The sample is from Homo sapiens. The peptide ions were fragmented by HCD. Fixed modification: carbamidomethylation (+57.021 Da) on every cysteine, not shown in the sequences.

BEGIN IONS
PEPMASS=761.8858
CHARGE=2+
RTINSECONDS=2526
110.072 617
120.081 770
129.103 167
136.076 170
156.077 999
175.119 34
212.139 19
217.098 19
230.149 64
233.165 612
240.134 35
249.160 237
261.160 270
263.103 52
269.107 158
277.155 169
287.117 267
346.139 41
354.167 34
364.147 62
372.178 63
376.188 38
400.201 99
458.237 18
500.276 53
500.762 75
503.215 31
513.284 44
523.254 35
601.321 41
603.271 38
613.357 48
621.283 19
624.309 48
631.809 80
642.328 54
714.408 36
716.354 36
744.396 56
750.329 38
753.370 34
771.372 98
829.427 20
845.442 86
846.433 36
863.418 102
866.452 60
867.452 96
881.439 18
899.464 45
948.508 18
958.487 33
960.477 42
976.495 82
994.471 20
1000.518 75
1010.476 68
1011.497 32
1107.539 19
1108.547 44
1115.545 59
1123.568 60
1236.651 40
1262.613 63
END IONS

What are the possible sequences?
1) FLFDTKEEILMH | 99%

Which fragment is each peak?
110.072 [Imm-H], 120.081 [Imm-F], 156.077 [y1], 212.139 [TK-H2O internal], 230.149 [TK internal], 233.165 [a2], 261.160 [b2], 263.103 [FD internal], 269.107 [y2-H2O], 287.117 [y2], 354.167 [EEI-H2O internal], 372.178 [EEI internal], 376.188 [LFD internal], 400.201 [y3], 500.276 [KEEI internal], 500.762 [y8 2+], 513.284 [y4], 523.254 [b4], 624.309 [b5], 631.809 [y10 2+], 642.328 [y5], 753.370 [precursor-NH3 2+], 771.372 [y6], 863.418 [b7-H2O], 881.439 [b7], 899.464 [y7], 1000.518 [y8], 1010.476 [b8], 1115.545 [y9], 1123.568 [b9], 1236.651 [b10], 1262.613 [y10]

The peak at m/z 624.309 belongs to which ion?
m/z 624.309 is due to b5, that is, the first 5 residues (FLFDT), charge 1+.